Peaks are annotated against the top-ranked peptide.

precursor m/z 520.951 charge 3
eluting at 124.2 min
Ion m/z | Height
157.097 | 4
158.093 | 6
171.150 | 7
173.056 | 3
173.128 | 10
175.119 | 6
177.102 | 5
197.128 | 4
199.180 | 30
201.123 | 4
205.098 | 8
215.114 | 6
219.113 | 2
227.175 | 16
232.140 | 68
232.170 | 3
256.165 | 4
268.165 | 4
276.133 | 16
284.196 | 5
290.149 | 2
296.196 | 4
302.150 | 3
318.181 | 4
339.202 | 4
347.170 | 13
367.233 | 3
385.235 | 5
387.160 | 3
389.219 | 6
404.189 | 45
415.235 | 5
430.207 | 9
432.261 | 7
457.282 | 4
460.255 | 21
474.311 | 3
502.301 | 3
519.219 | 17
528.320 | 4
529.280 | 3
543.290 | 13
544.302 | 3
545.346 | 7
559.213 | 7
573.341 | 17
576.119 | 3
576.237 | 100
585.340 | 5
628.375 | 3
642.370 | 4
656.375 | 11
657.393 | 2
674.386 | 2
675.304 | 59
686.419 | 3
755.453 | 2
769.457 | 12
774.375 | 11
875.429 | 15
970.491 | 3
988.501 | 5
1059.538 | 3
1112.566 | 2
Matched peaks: 175.119 is y1; 232.140 is y2; 347.170 is y3; 404.189 is y4; 519.219 is y5; 576.237 is y6; 675.304 is y7; 774.375 is y8; 875.429 is y9; 988.501 is y10; 1059.538 is y11; 227.175 is b2; 284.196 is b3; 502.301 is b5; 573.341 is b6; 686.419 is b7; 158.093 is y1-NH3; 215.114 is y2-NH3; 387.160 is y4-NH3; 559.213 is y6-NH3; 970.491 is y10-H2O; 1112.566 is y12-H2O; 769.457 is b8-H2O; 199.180 is a2; 545.346 is a6; 157.097 is internal VG; 173.056 is internal GD; 173.128 is internal TV-CO; 177.102 is internal GF-CO; 201.123 is internal TV; 205.098 is internal GF; 219.113 is internal FA; 256.165 is internal AAL; 276.133 is internal GFA; 290.149 is internal FAA; 318.181 is internal LGF; 389.219 is internal LGFA
Possible sequences: {"ILGFAALTVVGDGDGR": "99%"}
Modifications: none; Theoretical neutral mass: 1559.8308 Da; Cleavages seen: 13 of 15; Protein match: Small ribosomal subunit protein uS5 (rpsE, Q1LI54); Residues: 36-51; Stretches of unproven order: F4-A5

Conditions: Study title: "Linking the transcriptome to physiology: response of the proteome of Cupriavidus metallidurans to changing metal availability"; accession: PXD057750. Sample from Cupriavidus metallidurans CH34. Experimental condition: medium: Tris-buffered mineral salt medium with sodium gluconate. Digestion protease: trypsin. The fragmentation method was HCD, and the measurements were made on Orbitrap Exploris 480.